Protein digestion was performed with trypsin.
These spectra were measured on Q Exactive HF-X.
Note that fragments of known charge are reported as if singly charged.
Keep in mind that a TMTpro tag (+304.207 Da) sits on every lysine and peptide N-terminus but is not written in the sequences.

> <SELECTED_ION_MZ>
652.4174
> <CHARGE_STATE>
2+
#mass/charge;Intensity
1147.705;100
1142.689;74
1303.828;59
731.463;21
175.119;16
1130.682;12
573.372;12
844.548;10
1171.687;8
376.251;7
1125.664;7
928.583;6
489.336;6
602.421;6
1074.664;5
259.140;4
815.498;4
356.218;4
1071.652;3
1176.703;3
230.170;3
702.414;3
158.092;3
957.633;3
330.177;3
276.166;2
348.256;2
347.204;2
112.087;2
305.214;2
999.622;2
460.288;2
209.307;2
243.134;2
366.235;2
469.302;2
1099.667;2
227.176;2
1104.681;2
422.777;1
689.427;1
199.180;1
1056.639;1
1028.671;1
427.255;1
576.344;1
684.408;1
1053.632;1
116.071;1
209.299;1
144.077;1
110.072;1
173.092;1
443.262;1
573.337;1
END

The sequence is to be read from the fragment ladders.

The neutral mass calculated from the precursor m/z 652.4174 and charge 2+ is 1302.820 Da.

The y series goes from the C-terminus, and its starting value is water plus a proton (19.018):
y1 175.119: +156.101 = R
y2 276.166: +101.047 = T
y3 347.204: +71.038 = A
y4 460.288: +113.084 = L/I
y5 573.372: +113.084 = L/I
y6 702.414: +129.042 = E
y7 815.498: +113.084 = L/I
y8 928.583: +113.085 = L/I
MH+ - last y ion: 375.24 = A with the terminal +304.21

b ladder from the N-terminus, baseline proton = 1.007:
b1 376.251: +375.244 = A with the terminal +304.21
b2 489.336: +113.085 = L/I
b3 602.421: +113.085 = L/I
b4 731.463: +129.042 = E
b5 844.548: +113.085 = L/I
b6 957.633: +113.085 = L/I
b7 1028.671: +71.038 = A
Subtract the last b ion from the whole peptide (MH+, less water): 257.15 = a gap, perhaps R + T

The peptide that matches is ALIEILATR, with a calculated mass of 1302.820 Da. The masses do not tell L from I, so that choice is not read from the ladders.

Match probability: 0.99
Annotation: 175.119 (y1); 276.166 (y2); 347.204 (y3); 460.288 (y4); 573.372 (y5); 702.414 (y6); 815.498 (y7); 928.583 (y8); 376.251 (b1); 489.336 (b2); 602.421 (b3); 731.463 (b4); 844.548 (b5); 957.633 (b6); 1028.671 (b7); 158.092 (y1-NH3); 259.140 (y2-NH3); 330.177 (y3-NH3); 443.262 (y4-NH3); 684.408 (y6-H2O); 348.256 (a1); 1303.828 (precursor); 356.218 (int. LIE); 427.255 (int. EILA); 469.302 (int. LIEI); 112.087 (imm(R-NH3)); 305.214 (intact tag)